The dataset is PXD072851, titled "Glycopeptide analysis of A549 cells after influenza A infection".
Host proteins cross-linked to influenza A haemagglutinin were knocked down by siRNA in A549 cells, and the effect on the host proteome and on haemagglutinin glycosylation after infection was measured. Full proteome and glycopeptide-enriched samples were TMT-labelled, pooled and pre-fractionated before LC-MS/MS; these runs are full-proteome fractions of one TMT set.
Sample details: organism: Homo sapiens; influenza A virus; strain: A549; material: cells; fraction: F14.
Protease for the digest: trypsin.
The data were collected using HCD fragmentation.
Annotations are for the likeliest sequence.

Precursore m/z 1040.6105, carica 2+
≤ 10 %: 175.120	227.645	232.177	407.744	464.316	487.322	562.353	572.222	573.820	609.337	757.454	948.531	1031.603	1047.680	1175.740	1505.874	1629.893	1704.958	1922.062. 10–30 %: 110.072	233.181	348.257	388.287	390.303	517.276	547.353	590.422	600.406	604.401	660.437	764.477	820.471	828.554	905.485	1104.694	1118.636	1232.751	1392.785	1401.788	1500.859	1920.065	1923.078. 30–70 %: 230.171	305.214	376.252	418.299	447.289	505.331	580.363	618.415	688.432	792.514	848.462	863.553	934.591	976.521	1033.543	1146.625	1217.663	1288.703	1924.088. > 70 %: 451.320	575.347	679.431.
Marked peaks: 451.320 = y1+, 580.363 = y2+, 679.431 = y3+, 792.514 = y4+, 863.553 = y5+, 934.591 = y6+, 1047.680 = y7+, 1104.694 = y8+, 1175.740 = y9+, 1232.751 = y10+, 1392.785 = y11+, 1505.874 = y12+, 1704.958 = y14+, 376.252 = b1+, 447.289 = b2+, 575.347 = b3+, 688.432 = b4+, 848.462 = b5+, 905.485 = b6+, 976.521 = b7+, 1033.543 = b8+, 1146.625 = b9+, 1217.663 = b10+, 1288.703 = b11+, 1401.788 = b12+, 1500.859 = b13+, 1629.893 = b14+, 562.353 = y2-H2O+, 348.257 = a1+, 547.353 = a3+, 660.437 = a4+, 820.471 = a5+, 948.531 = a7+, 1118.636 = a9+, 1031.603 = p-H2O++, 305.214 = whole tag
First choice: [TMTpro]-AAQLC[Carbamidomethyl]GAGLAAIVEK[TMTpro] (secure, 99%)
Modified residues: a TMTpro tag on the N-terminus, carbamidomethylation on C5 and a TMTpro tag on K15
Molecular formula: C79[13C]14H160N20[15N]4O26S
Mass error: +2.7 ppm
Explained intensity: 69%
Bond coverage: 14 of 14
Protein: Hexokinase HKDC1 (HKDC1, Q2TB90)
Species: Homo sapiens